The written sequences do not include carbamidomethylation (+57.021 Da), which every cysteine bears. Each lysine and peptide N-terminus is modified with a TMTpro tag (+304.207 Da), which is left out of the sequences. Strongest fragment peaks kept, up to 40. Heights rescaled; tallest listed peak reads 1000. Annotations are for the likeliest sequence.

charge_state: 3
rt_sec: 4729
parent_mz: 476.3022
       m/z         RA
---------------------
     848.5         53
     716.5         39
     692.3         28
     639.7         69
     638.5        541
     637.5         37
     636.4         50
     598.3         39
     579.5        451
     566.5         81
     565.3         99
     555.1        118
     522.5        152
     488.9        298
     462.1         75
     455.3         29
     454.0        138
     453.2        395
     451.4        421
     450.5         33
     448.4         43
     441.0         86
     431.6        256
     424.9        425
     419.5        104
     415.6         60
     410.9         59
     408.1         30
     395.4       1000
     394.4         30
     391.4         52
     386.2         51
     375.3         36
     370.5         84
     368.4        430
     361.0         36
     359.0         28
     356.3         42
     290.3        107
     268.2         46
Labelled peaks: 395.4 = y_5++ | 638.5 = b_3+ | 579.5 = y_3+ | 368.4 = b_4++ | 424.9 = b_5++ | 451.4 = y_1+ | 453.2 = b_6++ | 488.9 = b_7++ | 522.5 = y_2+ | 290.3 = y_3++ | 639.7 = b_3+ isotope | 848.5 = b_5+
Interpretation: YGIPIGAK, 99%
Mods: only the fixed ones; Calculated mass: 1425.8841 Da; Mass error: +0.5 ppm; Explained intensity: 71%; Bond coverage: 5 of 7; Protein match: von Willebrand factor A domain-containing protein 8 (Vwa8, Q8CC88); Protein positions: 1022-1029; Species: Mus musculus

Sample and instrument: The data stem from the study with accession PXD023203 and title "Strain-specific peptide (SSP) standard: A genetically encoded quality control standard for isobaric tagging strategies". Species sampled: Mus musculus. Mouse liver proteins digested with trypsin, peptides labelled with TMTpro 16-plex, pooled 1:1 across channels, C18 SPE; Orbitrap Eclipse LC-MS with hrMS2, SPS-MS3 or RTS-MS3 acquisition, with or without FAIMS. Sample details: material: liver; mixed channels: liver from 8 mouse strains (129S1/SvImJ, A/J, C57BL/6J, CAST/EiJ, NOD/ShiLtJ, NZO/HlLtJ, PWK/PhJ, WSB/EiJ). Digestion enzyme: trypsin. Run on Orbitrap Eclipse, fragmented with CID. The fragment scans are low resolution (about ±0.5 m/z).